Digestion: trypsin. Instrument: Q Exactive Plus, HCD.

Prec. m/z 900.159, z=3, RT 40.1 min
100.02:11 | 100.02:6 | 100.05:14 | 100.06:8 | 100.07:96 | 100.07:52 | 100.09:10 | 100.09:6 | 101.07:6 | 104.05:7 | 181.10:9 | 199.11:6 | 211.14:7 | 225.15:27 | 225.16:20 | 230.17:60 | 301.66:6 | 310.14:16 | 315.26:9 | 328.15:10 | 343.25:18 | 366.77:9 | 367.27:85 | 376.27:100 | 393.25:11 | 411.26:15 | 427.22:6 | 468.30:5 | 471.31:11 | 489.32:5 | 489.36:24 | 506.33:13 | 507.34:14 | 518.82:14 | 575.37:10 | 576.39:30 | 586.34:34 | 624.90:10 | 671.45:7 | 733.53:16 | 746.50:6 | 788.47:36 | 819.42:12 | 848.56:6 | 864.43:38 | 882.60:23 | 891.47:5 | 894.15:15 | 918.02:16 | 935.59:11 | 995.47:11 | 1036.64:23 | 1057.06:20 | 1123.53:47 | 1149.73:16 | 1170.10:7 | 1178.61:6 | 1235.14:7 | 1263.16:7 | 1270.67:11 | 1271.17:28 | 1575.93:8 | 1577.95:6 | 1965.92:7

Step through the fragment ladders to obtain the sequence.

For precursor m/z 900.159 and charge 3+: neutral mass 2697.455 Da.

The y ladder begins at 19.018 (water plus a proton) and is read from the C-terminus:
y1 376.27: +357.25 = K(+229.16)
y2 733.53: +357.26 = K(+229.16)
y3 848.56: +115.03 = D
y4 935.59: +87.03 = S
y5 1036.64: +101.05 = T
y6 1149.73: +113.09 = L/I
y(n) 1575.93: +426.20 = an unresolved gap
What is left from the last y ion to MH+: 1122.53 = an unresolved gap

We read the b series from the N-terminus, starting from a proton (1.007):
b1 343.25: +342.24 = L/I with the terminal +229.16
b2 471.31: +128.06 = Q
b3 586.34: +115.03 = D
b5 864.43: +278.09 = possibly D + Y, or F + M, or M + M(+15.99) (order not shown)
b6 995.47: +131.04 = M
b7 1123.53: +128.06 = Q
b(n) 1965.92: +842.39 = an unresolved gap
Subtracting water and the last b ion from MH+: 714.53 = maybe K(+229.16) + K(+229.16)

Together the steps give [+229.1629]-LQD[gap 278.09]MQ[gap 426.20]LTSDK[+229.1629]K[+229.1629], with each open stretch written as its mass. L is written for L/I.

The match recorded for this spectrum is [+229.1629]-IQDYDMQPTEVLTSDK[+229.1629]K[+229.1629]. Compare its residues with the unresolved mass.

- YD: calculated 278.090, observed 278.09
- PTEV: calculated 426.211, observed 426.20
Peptide mass: 2697.450 Da (calculated).

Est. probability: 99%
Explained peaks:
- imm(Q), 101.07
- imm(M), 104.05
- internal PT-H2O, 181.10
- internal PT, 199.11
- whole tag, 230.17
- internal PTE-H2O, 310.14
- a1, 315.26
- internal PTE, 328.15
- b1, 343.25
- y2 2+, 367.27
- y1, 376.27
- internal PTEV, 427.22
- y4 2+, 468.30
- b2, 471.31
- y5 2+, 518.82
- y6 2+, 575.37
- b3, 586.34
- y7 2+, 624.90
- y2, 733.53
- y10 2+, 788.47
- y3, 848.56
- b5, 864.43
- precursor-H2O 3+, 894.15
- y12 2+, 918.02
- y4, 935.59
- b6, 995.47
- y5, 1036.64
- y14 2+, 1057.06
- b7, 1123.53
- y6, 1149.73
- y16-NH3 2+, 1170.10
- y16 2+, 1178.61
- y10, 1575.93
- b15, 1965.92